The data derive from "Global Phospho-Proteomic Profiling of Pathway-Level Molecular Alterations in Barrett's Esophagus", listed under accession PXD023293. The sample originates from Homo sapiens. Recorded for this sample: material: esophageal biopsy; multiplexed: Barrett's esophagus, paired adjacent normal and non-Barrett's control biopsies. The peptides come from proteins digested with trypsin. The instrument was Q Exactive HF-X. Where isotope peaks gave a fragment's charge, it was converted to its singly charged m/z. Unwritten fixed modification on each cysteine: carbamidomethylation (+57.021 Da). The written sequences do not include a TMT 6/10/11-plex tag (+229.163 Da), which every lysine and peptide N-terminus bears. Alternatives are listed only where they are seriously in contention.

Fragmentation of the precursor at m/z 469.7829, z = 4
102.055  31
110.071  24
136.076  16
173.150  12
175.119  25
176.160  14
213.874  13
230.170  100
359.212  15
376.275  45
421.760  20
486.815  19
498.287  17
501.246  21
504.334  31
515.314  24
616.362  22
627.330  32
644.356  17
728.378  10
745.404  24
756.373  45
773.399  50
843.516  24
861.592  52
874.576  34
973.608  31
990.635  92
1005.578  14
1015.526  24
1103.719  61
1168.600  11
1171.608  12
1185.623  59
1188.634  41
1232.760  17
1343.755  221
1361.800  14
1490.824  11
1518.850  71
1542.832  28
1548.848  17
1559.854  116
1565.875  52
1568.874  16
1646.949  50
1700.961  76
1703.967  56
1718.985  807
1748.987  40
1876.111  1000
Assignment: EREEIEKQK (90%)
PTMs: only the fixed ones; Molecular formula: C73[13C]12H145N18[15N]3O25; Theoretical neutral mass: 1875.1034 Da; Explained intensity: 48%; Bond coverage: 8 of 8; Precursor neutral mass: 1875.102 Da; Order not shown by the fragments: none
Peak assignments: 376.275 y1, 504.334 y2, 861.592 y3, 990.635 y4, 1103.719 y5, 1232.760 y6, 1361.800 y7, 359.212 b1, 515.314 b2, 644.356 b3, 773.399 b4, 1015.526 b6, 973.608 y4-NH3, 486.815 y4-H2O^2+, 498.287 b2-NH3, 627.330 b3-NH3, 756.373 b4-NH3, 616.362 a3, 745.404 a4, 1876.111 prec, 102.055 Imm-E, 230.170 tag ion